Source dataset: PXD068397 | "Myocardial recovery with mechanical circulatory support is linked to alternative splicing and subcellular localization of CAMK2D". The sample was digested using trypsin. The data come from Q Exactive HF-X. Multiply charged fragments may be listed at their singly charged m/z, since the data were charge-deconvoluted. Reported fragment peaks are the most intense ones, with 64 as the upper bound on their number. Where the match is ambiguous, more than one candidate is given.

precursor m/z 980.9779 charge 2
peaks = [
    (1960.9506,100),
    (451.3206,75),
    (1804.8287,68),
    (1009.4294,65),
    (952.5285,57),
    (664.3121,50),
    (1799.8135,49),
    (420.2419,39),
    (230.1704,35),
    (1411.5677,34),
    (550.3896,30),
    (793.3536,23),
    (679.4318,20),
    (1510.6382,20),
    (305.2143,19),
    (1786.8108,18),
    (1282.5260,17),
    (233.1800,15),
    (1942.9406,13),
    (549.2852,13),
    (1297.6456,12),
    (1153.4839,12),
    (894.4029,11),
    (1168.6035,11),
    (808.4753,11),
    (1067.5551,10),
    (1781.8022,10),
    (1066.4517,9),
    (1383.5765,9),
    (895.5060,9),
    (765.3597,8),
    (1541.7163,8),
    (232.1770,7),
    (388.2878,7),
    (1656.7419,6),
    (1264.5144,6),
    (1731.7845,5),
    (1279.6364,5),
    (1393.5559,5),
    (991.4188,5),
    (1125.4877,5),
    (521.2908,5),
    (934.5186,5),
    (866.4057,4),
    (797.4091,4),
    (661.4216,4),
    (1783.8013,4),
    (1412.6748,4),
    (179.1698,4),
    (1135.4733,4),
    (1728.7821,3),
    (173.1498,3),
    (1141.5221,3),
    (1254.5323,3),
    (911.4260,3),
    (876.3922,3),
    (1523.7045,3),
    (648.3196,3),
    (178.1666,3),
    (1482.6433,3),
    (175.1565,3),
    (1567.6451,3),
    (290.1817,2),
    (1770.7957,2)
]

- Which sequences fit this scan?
  [+304.2071]-DEDETDGSEEVK[+304.2071] (high)

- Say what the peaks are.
  whole tag	305.2143
b1	420.2419
y1	451.3206
a2	521.2908
b2	549.2852
y2	550.3896
y3-H2O	661.4216
b3	664.3121
y3	679.4318
a4	765.3597
b4	793.3536
y4	808.4753
a5	866.4057
b5-H2O	876.3922
b5	894.4029
y5	895.5060
y6-H2O	934.5186
y6	952.5285
b6-H2O	991.4188
b6	1009.4294
b7	1066.4517
y7	1067.5551
a8	1125.4877
b8-H2O	1135.4733
b8	1153.4839
y8	1168.6035
a9	1254.5323
b9-H2O	1264.5144
y9-H2O	1279.6364
b9	1282.5260
y9	1297.6456
a10	1383.5765
b10-H2O	1393.5559
b10	1411.5677
y10	1412.6748
a11	1482.6433
b11	1510.6382
y11-H2O	1523.7045
y11	1541.7163
precursor	1960.9506

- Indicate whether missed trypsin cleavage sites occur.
  No missed sites.

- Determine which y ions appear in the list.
  y1, y2, y3, y4, y5, y6, y7, y8, y9, y10 and y11.

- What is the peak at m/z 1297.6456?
  That's y9 at m/z 1297.6456, in other words the last 9 residues (ETDGSEEVK), charge 1+.

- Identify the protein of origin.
  Protein phosphatase 1 regulatory subunit 12B (PPP1R12B, O60237), residues 816 to 827.